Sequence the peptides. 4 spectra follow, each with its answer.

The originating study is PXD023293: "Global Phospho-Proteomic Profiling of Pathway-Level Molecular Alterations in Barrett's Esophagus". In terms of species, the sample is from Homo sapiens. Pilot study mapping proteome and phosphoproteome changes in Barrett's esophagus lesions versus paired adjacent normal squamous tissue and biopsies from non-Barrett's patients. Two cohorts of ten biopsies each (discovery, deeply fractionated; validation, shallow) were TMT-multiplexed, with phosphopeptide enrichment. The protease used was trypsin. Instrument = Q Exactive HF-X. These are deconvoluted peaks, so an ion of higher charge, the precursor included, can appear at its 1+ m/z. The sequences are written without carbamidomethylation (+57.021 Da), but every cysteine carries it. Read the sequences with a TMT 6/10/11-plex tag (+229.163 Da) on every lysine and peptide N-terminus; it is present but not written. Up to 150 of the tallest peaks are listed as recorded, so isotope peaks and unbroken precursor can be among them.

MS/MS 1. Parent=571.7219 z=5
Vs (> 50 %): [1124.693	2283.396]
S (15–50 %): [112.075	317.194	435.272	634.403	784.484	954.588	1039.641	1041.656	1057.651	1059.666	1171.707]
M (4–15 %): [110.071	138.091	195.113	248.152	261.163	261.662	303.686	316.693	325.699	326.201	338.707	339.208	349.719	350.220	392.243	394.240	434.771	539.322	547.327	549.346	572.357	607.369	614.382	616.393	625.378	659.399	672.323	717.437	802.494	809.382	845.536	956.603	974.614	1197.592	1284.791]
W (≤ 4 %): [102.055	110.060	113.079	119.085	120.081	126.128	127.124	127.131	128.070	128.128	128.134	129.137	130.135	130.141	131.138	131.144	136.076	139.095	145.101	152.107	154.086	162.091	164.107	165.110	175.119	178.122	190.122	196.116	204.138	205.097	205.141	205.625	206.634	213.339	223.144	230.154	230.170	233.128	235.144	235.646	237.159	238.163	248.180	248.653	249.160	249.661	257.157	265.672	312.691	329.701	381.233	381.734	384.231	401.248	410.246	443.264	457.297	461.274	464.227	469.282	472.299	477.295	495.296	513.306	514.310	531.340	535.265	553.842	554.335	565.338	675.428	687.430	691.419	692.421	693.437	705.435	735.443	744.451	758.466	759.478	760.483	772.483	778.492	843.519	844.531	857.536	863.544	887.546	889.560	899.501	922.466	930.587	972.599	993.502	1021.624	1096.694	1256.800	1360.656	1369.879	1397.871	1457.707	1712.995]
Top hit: NLELKDLLPYGFAIHHAGMTR (0.99)
Ion assignments:
102.055	immonium E
110.071	immonium H
120.081	immonium F
126.128	tag reporter
127.124	tag reporter
127.131	tag reporter
128.128	tag reporter
128.134	tag reporter
129.137	tag reporter
130.135	tag reporter
130.141	tag reporter
131.138	tag reporter
131.144	tag reporter
136.076	immonium Y
175.119	y1
230.170	whole tag
457.297	b2
464.227	y4
535.265	y5
672.323	y6
809.382	y7
922.466	y8
993.502	y9
1171.707	b6
1197.592	y11
1256.800	a7
1284.791	b7
1360.656	y12
1369.879	a8
1397.871	b8
1457.707	y13

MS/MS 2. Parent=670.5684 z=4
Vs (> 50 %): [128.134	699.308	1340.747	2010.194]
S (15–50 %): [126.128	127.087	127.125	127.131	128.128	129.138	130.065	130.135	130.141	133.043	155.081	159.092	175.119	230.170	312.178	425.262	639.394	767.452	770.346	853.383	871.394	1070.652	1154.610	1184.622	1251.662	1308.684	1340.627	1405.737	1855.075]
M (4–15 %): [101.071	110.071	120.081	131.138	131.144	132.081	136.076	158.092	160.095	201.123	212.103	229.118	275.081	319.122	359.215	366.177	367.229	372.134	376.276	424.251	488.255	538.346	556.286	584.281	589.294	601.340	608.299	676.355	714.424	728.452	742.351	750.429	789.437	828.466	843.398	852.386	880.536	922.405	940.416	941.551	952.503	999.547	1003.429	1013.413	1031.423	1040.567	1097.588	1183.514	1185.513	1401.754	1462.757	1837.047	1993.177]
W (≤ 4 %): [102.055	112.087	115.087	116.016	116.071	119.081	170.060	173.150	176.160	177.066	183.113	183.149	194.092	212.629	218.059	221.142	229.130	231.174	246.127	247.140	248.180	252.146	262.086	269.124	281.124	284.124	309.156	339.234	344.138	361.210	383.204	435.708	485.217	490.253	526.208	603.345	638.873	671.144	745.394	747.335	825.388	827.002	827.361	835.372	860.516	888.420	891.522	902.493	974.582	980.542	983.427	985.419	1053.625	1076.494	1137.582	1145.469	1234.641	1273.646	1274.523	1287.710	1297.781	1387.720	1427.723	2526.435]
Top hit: HGCDATCWGPGPGGCLQTLLHR (0.99)
Ion assignments:
101.071	immonium Q
110.071	immonium H
112.087	immonium R-NH3
126.128	tag reporter
127.087	int(GP-CO)
127.125	tag reporter
127.131	tag reporter
128.128	tag reporter
128.134	tag reporter
129.138	tag reporter
130.135	tag reporter
130.141	tag reporter
131.138	tag reporter
131.144	tag reporter
133.043	immonium C(cam)
155.081	int(GP)
158.092	y1-NH3
159.092	immonium W
160.095	immonium W 13C
175.119	y1
212.103	int(GPG)
212.629	b2++
218.059	int(GC)
230.170	whole tag
231.174	whole tag 13C
262.086	int(TC)
269.124	int(GPGG)
275.081	int(GGC)
309.156	int(GPGP)
312.178	y2
339.234	a1
366.177	int(PGPGG)
367.229	b1
372.134	int(PGGC)
424.251	b2
425.262	y3
485.217	int(PGGCL)
488.255	y14+++
526.208	int(PGPGGC)
538.346	y4
556.286	a3
584.281	b3
639.394	y5
699.308	b4
742.351	a5
750.429	y6-NH3
767.452	y6
770.346	b5
843.398	a6
853.383	b6-H2O
871.394	b6
880.536	y7
1003.429	a7
1013.413	b7-H2O
1031.423	b7
1040.567	y8
1097.588	y9
1137.582	y10-NH3
1154.610	y10
1234.641	y11-NH3
1251.662	y11
1274.523	b9
1308.684	y12
1387.720	y13-H2O
1405.737	y13
1462.757	y14

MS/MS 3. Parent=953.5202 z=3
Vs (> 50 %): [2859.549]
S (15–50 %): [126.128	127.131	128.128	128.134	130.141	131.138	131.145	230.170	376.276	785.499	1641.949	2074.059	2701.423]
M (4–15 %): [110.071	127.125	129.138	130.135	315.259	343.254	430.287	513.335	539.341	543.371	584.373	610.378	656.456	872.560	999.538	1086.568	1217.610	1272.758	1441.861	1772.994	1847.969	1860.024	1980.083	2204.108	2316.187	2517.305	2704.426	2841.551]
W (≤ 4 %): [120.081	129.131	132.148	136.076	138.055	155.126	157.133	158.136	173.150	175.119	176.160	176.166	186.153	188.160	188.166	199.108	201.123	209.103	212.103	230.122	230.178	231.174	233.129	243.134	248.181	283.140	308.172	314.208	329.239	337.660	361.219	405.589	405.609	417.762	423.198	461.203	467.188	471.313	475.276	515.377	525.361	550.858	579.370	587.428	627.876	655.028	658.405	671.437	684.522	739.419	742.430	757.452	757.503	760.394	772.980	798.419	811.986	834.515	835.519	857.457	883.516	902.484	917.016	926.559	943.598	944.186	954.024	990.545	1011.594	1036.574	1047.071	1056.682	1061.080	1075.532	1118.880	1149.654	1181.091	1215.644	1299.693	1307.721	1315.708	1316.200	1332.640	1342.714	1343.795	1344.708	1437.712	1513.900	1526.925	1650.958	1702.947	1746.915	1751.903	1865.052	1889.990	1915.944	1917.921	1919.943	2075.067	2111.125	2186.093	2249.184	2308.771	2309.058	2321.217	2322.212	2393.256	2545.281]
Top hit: ISILEPETGKDMSPYEAYK (0.99)
Ion assignments:
126.128	tag reporter
127.125	tag reporter
127.131	tag reporter
128.128	tag reporter
128.134	tag reporter
129.131	tag reporter
129.138	tag reporter
130.135	tag reporter
130.141	tag reporter
131.138	tag reporter
131.145	tag reporter
132.148	tag reporter 13C
136.076	immonium Y
201.123	int(SI)
230.170	whole tag
231.174	whole tag 13C
243.134	int(LE)
314.208	int(SIL)
315.259	a1
343.254	b1
376.276	y1
430.287	b2
461.203	int(PYEA)
515.377	a3
525.361	b3-H2O
539.341	y2
543.371	b3
610.378	y3
656.456	b4
739.419	y4
742.430	int(PETGK)
757.503	a5
785.499	b5
857.457	int(PETGKD)
902.484	y5
999.538	y6
1011.594	b7
1086.568	y7
1217.610	y8
1332.640	y9
1526.925	b10
1641.949	b11
1746.915	y11
1772.994	b12
1847.969	y12
1860.024	b13
2074.059	y14
2075.067	y14 13C
2186.093	y15-NH3
2249.184	b16
2316.187	y16

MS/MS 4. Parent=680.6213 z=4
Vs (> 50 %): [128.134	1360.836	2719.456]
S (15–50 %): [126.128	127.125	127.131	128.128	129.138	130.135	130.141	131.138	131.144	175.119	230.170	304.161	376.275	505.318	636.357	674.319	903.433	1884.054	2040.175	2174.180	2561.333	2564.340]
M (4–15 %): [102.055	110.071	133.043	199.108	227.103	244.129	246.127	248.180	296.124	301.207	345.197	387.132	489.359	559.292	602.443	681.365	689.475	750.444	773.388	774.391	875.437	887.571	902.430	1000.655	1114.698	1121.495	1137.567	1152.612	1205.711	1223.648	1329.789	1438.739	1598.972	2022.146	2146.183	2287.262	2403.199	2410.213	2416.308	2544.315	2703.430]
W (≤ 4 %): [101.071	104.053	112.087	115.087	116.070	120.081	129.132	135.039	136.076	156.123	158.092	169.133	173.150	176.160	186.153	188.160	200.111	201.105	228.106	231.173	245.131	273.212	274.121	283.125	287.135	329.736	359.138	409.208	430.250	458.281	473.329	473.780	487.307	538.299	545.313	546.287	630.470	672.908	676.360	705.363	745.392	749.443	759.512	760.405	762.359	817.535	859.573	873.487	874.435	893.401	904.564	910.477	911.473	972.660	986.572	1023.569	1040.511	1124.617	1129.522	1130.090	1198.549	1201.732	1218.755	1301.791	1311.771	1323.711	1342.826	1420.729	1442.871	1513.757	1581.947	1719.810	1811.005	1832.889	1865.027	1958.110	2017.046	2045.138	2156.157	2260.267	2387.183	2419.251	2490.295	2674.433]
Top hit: AKTQINSQLRPMMSELEER (0.99)
Ion assignments:
101.071	immonium Q
102.055	immonium E
104.053	immonium M
112.087	immonium R-NH3
126.128	tag reporter
127.125	tag reporter
127.131	tag reporter
128.128	tag reporter
128.134	tag reporter
129.132	tag reporter
129.138	tag reporter
130.135	tag reporter
130.141	tag reporter
131.138	tag reporter
131.144	tag reporter
158.092	y1-NH3
175.119	y1
230.170	whole tag
231.173	whole tag 13C
273.212	a1
287.135	y2-NH3
301.207	b1
304.161	y2
329.736	b2++
546.287	y4
630.470	a2
676.360	precursor-NH3++++
759.512	b3
762.359	y6
859.573	a4
887.571	b4
893.401	y7
972.660	a5
1000.655	b5
1114.698	b6
1121.495	y9
1201.732	b7
1301.791	a8
1311.771	b8-H2O
1329.789	b8
1442.871	b9
1581.947	b10-NH3
1598.972	b10
1719.810	y14
1832.889	y15
1958.110	b13
2045.138	b14
2146.183	a15
2156.157	b15-H2O
2174.180	b15
2287.262	b16
2416.308	b17
2419.251	y18
2719.456	precursor